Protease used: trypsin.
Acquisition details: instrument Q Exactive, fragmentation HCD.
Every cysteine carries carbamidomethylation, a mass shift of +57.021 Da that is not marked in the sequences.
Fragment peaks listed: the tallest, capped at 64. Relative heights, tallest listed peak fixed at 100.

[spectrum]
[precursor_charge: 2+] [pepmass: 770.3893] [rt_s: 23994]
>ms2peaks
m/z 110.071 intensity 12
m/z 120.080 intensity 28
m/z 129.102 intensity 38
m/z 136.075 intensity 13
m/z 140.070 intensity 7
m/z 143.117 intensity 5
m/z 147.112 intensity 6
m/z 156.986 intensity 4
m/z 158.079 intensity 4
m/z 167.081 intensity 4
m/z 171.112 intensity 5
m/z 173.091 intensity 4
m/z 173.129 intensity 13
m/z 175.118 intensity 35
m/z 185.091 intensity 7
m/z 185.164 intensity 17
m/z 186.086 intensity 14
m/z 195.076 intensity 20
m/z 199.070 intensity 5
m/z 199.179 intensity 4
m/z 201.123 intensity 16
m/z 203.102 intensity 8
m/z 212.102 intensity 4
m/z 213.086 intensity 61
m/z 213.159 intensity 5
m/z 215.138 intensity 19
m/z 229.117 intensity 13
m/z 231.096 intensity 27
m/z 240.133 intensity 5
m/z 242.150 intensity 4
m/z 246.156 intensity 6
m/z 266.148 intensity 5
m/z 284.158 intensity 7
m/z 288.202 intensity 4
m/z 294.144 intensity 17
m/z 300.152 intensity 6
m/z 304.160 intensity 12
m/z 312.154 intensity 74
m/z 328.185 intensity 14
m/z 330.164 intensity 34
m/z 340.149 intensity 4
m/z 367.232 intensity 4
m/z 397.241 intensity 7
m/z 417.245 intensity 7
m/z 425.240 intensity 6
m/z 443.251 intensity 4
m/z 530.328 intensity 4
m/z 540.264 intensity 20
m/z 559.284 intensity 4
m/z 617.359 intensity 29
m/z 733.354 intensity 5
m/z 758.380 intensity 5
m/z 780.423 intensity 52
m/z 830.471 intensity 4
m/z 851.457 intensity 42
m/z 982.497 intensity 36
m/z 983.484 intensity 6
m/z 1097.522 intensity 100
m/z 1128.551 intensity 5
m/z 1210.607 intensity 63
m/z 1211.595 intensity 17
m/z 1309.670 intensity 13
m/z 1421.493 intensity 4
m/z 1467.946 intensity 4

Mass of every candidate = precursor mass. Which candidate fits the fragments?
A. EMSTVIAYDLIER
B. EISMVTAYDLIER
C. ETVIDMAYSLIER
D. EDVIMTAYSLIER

C. Count of matched b and y ions: 4 for A, 6 for B, 14 for C and 7 for D.

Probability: 0.99
What each peak is: 136.075 imm Y; 173.129 internal-TV-CO; 175.118 y1; 185.164 internal-VI-CO; 201.123 internal-TV; 203.102 a2; 213.086 b2-H2O; 213.159 internal-VI; 229.117 internal-ID; 231.096 b2; 304.160 y2; 312.154 b3-H2O; 328.185 internal-VID; 330.164 b3; 417.245 y3; 425.240 b4-H2O; 443.251 b4; 530.328 y4; 540.264 b5-H2O; 617.359 y5; 780.423 y6; 851.457 y7; 982.497 y8; 1097.522 y9; 1210.607 y10; 1309.670 y11